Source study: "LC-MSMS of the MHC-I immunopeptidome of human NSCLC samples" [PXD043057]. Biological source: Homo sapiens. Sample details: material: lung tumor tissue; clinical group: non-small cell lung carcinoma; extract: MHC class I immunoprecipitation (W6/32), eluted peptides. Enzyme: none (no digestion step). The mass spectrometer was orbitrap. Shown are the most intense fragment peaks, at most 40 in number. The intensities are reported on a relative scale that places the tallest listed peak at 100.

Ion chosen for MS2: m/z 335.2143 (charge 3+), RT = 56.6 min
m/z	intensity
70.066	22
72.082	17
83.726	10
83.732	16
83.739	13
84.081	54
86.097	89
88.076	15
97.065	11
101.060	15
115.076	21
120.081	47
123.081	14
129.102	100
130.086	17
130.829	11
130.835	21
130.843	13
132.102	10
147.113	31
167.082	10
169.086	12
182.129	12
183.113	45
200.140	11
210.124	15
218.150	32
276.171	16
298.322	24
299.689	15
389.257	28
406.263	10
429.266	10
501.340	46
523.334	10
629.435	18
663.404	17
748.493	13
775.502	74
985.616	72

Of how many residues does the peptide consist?
The peptide is 9 residues long.

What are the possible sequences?
1. QVFKLGLAK (secure, 99%)

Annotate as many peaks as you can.
y1-H2O: 129.102
immonium L/I: 86.097
immonium K-NH3: 84.081
immonium F: 120.081
y5: 501.340
y2: 218.150
y1: 147.113
internal FKL: 389.257
y6: 629.435
immonium V: 72.082
y1-NH3: 130.086
b2-H2O: 210.124
b5-H2O(2+): 299.689
a2: 200.140
b8(2+): 429.266